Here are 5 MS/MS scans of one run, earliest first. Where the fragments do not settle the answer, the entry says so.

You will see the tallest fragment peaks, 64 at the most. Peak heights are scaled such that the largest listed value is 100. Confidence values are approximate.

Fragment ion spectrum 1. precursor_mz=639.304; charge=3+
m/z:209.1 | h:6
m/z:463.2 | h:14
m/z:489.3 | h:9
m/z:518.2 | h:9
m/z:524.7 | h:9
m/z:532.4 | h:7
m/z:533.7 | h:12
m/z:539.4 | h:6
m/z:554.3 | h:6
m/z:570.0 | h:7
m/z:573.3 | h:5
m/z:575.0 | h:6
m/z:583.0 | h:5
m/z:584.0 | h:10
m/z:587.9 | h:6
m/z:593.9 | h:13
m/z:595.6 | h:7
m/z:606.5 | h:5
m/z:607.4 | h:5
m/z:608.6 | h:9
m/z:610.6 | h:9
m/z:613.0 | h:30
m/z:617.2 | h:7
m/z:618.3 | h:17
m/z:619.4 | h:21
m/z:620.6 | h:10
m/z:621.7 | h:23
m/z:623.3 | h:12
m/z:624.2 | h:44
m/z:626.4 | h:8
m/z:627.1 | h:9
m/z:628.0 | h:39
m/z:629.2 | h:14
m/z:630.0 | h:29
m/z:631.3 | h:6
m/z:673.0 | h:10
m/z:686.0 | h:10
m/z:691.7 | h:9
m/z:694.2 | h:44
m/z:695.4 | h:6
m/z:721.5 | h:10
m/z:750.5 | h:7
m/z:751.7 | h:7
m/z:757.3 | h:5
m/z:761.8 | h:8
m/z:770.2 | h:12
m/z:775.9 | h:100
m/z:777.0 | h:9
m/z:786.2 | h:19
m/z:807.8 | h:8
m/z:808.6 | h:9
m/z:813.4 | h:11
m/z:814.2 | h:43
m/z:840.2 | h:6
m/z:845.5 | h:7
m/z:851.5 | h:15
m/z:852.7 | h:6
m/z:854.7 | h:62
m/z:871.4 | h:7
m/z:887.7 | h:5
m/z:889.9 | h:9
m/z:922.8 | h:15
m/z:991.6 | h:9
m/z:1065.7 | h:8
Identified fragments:
ion	m/z
y6	750.5
y7 +T	851.5
y9(2+) +K(+57.02)A	554.3
y12(2+) +DQY	757.3
y13(2+) +G	786.2
y14(2+) +H	854.7
y14(3+)	570.0
y15(2+) +A	889.9
y15(3+)	593.9
b2 +HA	209.1
b5 +HGD	518.2
b9	1065.7
b9(2+)	533.7
b10(2+) +T	584.0
b14(2+)	814.2
b15(2+) +D	871.4
y5-18	617.2
y14-18(2+)	845.5
b6-17	629.2
y5-17 or a6	618.3
y7+i	852.7
Plausible peptides:
* HAHGDQYK(+57.02)ATDFVVDR (65%)

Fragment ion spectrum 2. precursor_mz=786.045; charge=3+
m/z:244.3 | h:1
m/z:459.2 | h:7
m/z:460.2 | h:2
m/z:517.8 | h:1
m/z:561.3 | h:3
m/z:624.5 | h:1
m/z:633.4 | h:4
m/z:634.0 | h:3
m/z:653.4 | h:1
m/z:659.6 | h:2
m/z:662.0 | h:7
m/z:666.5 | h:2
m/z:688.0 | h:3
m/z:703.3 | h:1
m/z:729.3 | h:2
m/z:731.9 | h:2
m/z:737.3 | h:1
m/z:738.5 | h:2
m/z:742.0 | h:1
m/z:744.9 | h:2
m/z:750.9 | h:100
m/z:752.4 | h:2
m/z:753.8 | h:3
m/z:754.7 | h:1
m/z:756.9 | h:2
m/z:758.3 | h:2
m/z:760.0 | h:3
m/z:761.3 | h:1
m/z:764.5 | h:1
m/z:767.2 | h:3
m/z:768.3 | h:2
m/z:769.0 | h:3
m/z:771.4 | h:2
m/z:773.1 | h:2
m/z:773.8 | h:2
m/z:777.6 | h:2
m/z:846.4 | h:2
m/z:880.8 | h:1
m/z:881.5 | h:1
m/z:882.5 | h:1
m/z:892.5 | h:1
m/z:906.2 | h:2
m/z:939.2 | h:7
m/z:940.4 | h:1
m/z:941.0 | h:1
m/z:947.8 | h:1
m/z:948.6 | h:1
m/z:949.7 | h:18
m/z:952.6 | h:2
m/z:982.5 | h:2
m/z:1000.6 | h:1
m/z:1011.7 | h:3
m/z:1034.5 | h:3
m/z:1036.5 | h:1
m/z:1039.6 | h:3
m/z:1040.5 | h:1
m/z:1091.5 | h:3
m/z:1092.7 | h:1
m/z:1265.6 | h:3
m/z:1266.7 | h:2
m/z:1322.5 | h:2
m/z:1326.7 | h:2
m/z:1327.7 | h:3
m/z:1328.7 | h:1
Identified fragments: no assignments
Plausible peptides: unassigned

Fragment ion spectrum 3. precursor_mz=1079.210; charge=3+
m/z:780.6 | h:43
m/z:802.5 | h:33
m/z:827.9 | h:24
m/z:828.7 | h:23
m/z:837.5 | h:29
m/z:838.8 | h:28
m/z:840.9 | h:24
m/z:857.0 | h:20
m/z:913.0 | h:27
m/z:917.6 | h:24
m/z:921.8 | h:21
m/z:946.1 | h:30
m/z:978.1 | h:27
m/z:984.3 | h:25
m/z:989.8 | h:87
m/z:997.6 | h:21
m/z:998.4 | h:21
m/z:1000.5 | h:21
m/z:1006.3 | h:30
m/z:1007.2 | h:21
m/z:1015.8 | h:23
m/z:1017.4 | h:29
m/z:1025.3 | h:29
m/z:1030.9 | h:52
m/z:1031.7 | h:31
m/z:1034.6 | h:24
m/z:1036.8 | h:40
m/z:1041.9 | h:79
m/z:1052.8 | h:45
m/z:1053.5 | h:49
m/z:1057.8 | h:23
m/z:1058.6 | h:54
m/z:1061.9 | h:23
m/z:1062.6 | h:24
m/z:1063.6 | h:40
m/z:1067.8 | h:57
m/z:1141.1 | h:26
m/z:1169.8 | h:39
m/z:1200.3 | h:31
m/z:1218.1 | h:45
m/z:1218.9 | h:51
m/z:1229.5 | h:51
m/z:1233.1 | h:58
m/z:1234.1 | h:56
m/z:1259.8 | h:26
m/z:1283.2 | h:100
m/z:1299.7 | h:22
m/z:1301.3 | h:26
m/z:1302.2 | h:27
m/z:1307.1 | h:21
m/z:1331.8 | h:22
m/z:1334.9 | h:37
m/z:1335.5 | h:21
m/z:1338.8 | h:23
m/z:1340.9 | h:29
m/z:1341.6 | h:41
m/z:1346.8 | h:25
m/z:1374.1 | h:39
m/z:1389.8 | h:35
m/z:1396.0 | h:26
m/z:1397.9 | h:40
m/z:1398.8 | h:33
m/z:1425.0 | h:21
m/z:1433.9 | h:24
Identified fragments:
ion	m/z
y7	837.5
y8 +Y	1000.5
y10 +TQ	1229.5
y14(2+)	827.9
y17(2+) +IWG	1006.3
y18(2+) +I	1062.6
y21(2+) +KNV	1233.1
y24(2+) +DDV	1397.9
y26(3+) +TA	989.8
b13	1338.8
b22(2+)	1200.3
y11-17	1299.7
Plausible peptides:
* LGVTADDVKNVIIWGNHSSTQYPDVNH(+57.02)AK (15%)
* LGVTADDVKNVIIWGNHSSTQYPD(+57.02)VNHAK (10%)
* LGVTADDVKNVIIWGNH(+57.02)SSTQYPDVNHAK (10%)
* LGVTADDVK(+57.02)NVIIWGNHSSTQYPDVNHAK (5%)
The doubt is over which residue is modified.

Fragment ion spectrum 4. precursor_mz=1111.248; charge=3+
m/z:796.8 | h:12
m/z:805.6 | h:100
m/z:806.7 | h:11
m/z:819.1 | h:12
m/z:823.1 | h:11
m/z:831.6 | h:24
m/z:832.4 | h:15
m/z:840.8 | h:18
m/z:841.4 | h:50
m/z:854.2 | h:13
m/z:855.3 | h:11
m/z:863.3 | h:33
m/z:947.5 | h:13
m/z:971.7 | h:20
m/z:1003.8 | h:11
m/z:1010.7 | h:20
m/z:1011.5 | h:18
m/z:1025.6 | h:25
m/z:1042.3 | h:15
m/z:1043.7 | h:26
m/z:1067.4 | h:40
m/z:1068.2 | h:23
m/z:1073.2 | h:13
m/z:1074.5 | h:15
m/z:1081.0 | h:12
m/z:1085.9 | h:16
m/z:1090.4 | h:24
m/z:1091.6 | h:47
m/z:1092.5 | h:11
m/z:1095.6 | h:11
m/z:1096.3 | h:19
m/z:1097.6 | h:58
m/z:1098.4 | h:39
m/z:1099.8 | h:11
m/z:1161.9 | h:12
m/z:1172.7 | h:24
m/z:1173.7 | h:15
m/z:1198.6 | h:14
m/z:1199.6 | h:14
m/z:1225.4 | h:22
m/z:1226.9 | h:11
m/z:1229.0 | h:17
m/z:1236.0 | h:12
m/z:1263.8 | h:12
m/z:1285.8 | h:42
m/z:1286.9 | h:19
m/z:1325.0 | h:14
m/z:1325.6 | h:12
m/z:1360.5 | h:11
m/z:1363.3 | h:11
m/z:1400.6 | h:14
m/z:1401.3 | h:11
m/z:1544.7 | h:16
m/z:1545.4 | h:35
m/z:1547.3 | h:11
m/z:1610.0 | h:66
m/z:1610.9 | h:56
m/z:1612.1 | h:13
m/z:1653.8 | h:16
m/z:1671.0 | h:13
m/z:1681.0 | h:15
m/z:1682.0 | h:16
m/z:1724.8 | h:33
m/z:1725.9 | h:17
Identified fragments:
ion	m/z
y15	1671.0
y19(2+)	1097.6
y22(2+) +PGT	1225.4
b15(2+)	831.6
b18(2+) +TEQ	1010.7
b19(2+) +I	1067.4
b20(2+) +G	1095.6
b28(2+)	1544.7
Plausible peptides:
* ARLEALKTPGTWSHITEQIGMFSFTGLN(+0.98)PK (35%)
* ARLEALKTPGTWSHITEQ(+0.98)IGMFSFTGLNPK (30%)
* ARLEALKTPGTWSHITEQIGMFSFTGLNPK as its M+1 isotope (5%)

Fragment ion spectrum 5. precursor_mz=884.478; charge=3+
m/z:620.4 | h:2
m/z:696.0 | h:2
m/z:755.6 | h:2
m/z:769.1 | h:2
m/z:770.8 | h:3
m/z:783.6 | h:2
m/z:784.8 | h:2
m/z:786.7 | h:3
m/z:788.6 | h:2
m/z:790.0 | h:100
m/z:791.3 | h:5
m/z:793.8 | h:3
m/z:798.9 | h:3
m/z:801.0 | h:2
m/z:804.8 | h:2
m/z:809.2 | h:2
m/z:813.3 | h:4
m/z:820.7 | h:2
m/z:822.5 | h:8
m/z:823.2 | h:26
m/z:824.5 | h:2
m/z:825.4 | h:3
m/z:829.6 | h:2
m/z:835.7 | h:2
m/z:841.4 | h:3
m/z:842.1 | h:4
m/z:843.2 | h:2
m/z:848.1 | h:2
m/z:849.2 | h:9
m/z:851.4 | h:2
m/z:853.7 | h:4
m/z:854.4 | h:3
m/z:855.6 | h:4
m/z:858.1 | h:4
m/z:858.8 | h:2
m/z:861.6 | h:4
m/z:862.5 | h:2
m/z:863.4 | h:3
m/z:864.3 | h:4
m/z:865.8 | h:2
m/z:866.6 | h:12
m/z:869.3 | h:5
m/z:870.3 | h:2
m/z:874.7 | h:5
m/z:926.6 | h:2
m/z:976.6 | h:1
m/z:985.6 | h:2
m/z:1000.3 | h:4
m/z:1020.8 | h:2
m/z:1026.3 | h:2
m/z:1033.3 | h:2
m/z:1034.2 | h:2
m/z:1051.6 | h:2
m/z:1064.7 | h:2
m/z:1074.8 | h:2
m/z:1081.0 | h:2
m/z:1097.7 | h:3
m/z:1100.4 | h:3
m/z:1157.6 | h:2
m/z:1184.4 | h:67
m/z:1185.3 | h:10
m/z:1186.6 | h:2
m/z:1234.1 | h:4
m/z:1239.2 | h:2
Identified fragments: no assignments
Plausible peptides: not identified

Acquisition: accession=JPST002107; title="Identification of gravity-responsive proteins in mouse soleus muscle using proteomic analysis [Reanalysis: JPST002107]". organism=Mus musculus. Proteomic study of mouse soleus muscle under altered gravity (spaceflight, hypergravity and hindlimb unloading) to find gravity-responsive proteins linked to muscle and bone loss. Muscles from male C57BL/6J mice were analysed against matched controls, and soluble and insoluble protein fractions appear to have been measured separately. The sample was digested using trypsin. Which instrument and fragmentation? LTQ Orbitrap Elite and CID. MS2 resolution: low (0.5 m/z tolerance).